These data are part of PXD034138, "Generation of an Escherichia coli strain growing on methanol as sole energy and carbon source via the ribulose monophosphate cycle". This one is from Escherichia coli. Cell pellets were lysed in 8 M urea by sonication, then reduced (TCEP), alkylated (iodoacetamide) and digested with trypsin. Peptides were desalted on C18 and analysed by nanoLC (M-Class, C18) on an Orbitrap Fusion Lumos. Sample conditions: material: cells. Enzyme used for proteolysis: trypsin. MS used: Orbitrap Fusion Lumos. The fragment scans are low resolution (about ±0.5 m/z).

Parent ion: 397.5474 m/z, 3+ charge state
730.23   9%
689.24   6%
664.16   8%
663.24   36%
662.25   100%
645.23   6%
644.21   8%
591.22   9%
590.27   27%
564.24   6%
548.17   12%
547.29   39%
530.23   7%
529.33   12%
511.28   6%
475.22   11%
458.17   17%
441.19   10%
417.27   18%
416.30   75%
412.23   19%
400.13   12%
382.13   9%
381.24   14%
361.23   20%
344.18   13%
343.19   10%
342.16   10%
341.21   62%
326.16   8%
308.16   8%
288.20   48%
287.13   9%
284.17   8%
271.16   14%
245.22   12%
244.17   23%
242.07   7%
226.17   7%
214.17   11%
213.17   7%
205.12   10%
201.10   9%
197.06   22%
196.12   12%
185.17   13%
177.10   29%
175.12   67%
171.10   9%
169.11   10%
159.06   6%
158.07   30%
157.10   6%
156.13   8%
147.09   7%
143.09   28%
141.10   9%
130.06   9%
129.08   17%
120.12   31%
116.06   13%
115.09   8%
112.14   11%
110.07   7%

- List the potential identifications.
  GFRADDIQIR
Conf.: 99%

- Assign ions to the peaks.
  175.12 y1
288.20 y2
416.30 y3
529.33 y4
205.12 b2
361.23 b3
547.29 b5
662.25 b6
158.07 y1-NH3
271.16 y2-NH3
511.28 y4-H2O
344.18 b3-NH3
177.10 a2
120.12 F immonium
417.27 y3 M+1
548.17 b5 M+1
663.24 b6 M+1

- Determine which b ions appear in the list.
  b2, b3, b5 and b6.